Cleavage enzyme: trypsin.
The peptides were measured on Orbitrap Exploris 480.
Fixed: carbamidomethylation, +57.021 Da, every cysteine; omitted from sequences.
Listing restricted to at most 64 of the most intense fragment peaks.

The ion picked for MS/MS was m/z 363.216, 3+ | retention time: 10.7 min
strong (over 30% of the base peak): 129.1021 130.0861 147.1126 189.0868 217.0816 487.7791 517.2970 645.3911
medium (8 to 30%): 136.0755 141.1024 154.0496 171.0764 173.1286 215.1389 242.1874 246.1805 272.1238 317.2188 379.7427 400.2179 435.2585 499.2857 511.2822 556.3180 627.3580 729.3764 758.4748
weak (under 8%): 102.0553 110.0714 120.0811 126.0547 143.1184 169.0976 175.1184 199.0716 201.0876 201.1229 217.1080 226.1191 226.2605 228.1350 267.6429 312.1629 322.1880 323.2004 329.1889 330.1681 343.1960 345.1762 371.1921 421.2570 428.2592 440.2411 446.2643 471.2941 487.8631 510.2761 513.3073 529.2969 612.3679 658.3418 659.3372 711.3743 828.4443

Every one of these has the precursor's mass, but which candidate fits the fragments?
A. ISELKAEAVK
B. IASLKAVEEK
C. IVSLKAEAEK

Answer: A
The b and y ions that match come to 12 for A, 2 for B and 2 for C.

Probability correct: 0.99
Peak annotations:
| m/z | ion |
|---|---|
| 102.0553 | imm E |
| 129.1021 | y1-H2O |
| 130.0861 | y1-NH3 |
| 147.1126 | y1 |
| 173.1286 | a2 |
| 189.0868 | int. SE-CO |
| 199.0716 | int. SE-H2O |
| 201.0876 | int. AE |
| 201.1229 | b2 |
| 217.0816 | int. SE |
| 242.1874 | int. LK |
| 246.1805 | y2 |
| 272.1238 | int. AEA |
| 317.2188 | y3 |
| 323.2004 | y6(2+) |
| 330.1681 | b3 |
| 371.1921 | int. AEAV |
| 379.7427 | y7(2+) |
| 400.2179 | int. KAEA |
| 435.2585 | y8-H2O(2+) |
| 446.2643 | y4 |
| 487.7791 | y9(2+) |
| 499.2857 | y5-H2O |
| 517.2970 | y5 |
| 645.3911 | y6 |
| 758.4748 | y7 |